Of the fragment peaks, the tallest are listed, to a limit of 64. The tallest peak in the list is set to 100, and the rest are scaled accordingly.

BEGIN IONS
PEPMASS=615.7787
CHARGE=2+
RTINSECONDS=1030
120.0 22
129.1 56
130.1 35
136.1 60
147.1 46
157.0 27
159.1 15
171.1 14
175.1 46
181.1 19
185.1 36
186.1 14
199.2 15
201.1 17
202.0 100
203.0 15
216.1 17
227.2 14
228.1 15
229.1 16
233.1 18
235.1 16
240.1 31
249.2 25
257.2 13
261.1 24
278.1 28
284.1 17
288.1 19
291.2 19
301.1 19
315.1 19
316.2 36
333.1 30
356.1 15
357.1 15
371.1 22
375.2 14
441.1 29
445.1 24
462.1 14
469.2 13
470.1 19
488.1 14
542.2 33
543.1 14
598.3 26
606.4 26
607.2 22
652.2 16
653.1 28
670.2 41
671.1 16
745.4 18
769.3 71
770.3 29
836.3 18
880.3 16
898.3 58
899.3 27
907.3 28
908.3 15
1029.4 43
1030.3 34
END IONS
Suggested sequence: SNMEVQTYMK
Assignment confidence: very high
Other candidates: none
Molecular formula: C51H83N13O18S2; Calculated monoisotopic mass: 1229.5420 Da; Bond coverage: 8 of 9; Species: Drosophila melanogaster; Neutral mass: 1229.543 Da; Stretches of unproven order: S1-N2
What each peak is:
y1-18	129.1
Imm-Y	136.1
y1	147.1
b2	202.0
y2-17	261.1
y2	278.1
b3-18	315.1
b3	333.1
y3	441.1
b4-17	445.1
b4	462.1
y4	542.2
y4 isotope	543.1
y5-18	652.2
y5	670.2
y5 isotope	671.1
y6	769.3
y6 isotope	770.3
y7	898.3
y7 isotope	899.3
y8	1029.4
y8 isotope	1030.3

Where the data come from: Species in the dataset: Drosophila melanogaster and Homo sapiens. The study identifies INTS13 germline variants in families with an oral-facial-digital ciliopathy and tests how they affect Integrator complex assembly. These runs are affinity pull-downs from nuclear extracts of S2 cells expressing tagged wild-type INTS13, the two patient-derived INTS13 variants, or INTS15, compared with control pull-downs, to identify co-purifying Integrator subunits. The digestion used trypsin. The instrument was Orbitrap Fusion. Fragment m/z values are accurate only to about 0.5.